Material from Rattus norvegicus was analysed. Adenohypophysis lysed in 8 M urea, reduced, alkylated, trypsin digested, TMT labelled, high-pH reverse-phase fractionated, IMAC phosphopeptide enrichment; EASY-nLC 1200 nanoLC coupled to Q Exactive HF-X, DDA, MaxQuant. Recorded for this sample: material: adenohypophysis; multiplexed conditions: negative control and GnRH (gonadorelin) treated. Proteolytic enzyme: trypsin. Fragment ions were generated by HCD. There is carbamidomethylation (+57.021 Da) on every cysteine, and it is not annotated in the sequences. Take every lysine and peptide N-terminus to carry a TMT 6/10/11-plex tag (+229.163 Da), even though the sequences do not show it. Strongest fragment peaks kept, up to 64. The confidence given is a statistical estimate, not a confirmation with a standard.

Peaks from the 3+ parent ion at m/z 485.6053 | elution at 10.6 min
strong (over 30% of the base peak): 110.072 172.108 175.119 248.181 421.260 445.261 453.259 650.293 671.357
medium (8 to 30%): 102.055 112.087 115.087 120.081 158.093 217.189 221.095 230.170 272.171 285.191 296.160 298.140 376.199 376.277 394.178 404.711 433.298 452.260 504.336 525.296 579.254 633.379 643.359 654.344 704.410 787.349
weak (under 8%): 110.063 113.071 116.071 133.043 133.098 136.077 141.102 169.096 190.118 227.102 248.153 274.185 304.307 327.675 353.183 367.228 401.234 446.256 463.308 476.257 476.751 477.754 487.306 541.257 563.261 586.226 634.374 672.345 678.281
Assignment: HSAEPAEAGK
Posterior probability: 99%
Mods: only the fixed ones; Elemental formula: C57[13C]8H105N15[15N]2O20; Calculated monoisotopic mass: 1453.7931 Da; Explained intensity: 29%; Bond coverage: 8 of 9; Taxon: Rattus norvegicus; Observed mass: 1453.794 Da
Peaks accounted for:
| m/z | ion |
|---|---|
| 102.055 | imm. E |
| 110.072 | imm. H |
| 230.170 | whole tag |
| 298.140 | internal AEP |
| 327.675 | b4++ |
| 367.228 | b1 |
| 376.199 | b5++ |
| 376.277 | y1 |
| 401.234 | y6++ |
| 433.298 | y2 |
| 487.306 | y3-NH3 |
| 504.336 | y3 |
| 525.296 | b3 |
| 633.379 | y4 |
| 654.344 | b4 |
| 704.410 | y5 |